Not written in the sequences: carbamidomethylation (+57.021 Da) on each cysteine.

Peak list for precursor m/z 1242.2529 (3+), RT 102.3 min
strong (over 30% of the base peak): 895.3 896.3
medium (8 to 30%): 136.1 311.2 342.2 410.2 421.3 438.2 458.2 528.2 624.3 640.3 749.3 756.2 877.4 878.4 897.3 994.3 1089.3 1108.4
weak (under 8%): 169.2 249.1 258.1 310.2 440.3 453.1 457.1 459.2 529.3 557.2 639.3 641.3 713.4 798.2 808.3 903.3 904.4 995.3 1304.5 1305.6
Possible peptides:
#1 YIADSNSGLLGLQPEDWLDM[Oxidation]ADPVNVPGTSDQYK (0.90)
PTMs: oxidation on M20; Formula: C163H246N40O58S; Precursor mass error: +3.2 ppm; Share of listed intensity explained: 58%; Bond coverage: 9 of 33; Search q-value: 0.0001; Residues whose order the peaks leave open: Y1-G8, L9-D22, P23-V24, G28-T29, S30-D31, Y33-K34
Peak identities:
136.1,Y immonium
249.1,a2
310.2,y2
421.3,y3-NH3
438.2,y3
640.3,y5
798.2,y7
808.3,b8
877.4,y8-H2O
878.4,y8-NH3
895.3,y8
896.3,y8 13C
903.3,b9-H2O
994.3,y9
995.3,y9 13C
1108.4,y10
1304.5,y12

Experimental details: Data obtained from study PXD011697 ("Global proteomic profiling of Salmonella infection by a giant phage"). The material is from Salmonella phage SPN3US. Sample conditions: material: cells; medium: M9CA medium with glucose. Peptides were generated by digestion with trypsin. Run on Orbitrap Fusion Lumos. MS2 resolution: low (0.5 m/z tolerance).